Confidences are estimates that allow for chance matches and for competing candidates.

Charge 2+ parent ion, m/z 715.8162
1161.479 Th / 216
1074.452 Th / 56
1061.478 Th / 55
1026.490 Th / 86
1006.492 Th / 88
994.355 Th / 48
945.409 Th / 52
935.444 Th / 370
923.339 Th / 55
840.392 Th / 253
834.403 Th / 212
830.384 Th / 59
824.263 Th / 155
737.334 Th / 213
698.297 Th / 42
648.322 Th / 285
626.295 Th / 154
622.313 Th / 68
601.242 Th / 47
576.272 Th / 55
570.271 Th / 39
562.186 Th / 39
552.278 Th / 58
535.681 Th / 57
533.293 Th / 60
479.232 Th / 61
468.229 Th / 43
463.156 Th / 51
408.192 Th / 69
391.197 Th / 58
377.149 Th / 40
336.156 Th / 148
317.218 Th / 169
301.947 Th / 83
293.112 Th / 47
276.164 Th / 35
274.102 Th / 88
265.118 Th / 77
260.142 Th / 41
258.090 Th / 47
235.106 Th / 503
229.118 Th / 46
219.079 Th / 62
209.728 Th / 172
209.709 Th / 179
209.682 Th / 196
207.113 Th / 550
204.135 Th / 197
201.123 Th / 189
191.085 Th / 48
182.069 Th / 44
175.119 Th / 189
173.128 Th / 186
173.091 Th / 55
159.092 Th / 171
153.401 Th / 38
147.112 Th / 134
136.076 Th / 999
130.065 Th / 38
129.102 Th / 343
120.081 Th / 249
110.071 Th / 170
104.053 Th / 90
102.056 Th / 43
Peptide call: MSGESVDVFAGM[Oxidation]GK, 99%
Mods: oxidation on M12
Calculated monoisotopic mass: 1429.6218 Da
Matched intensity: 21%
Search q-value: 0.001
Neutral mass: 1429.618 Da
Peak assignments:
ion	m/z
immonium E	102.056
immonium M	104.053
immonium F	120.081
y1-H2O+	129.102
y1+	147.112
a2+	191.085
y2+	204.135
b2+	219.079
b3-H2O+	258.090
y4+	408.192
y5+	479.232
y6+	626.295
y8+	840.392
y10+	1026.490

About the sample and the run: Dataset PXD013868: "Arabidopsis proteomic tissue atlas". organism=Arabidopsis thaliana. Recorded for this sample: strain: Columbia-0; genotype: wild type. Peptides were generated by digestion with trypsin. The instrument in this experiment was Q Exactive HF; ions were fragmented by HCD.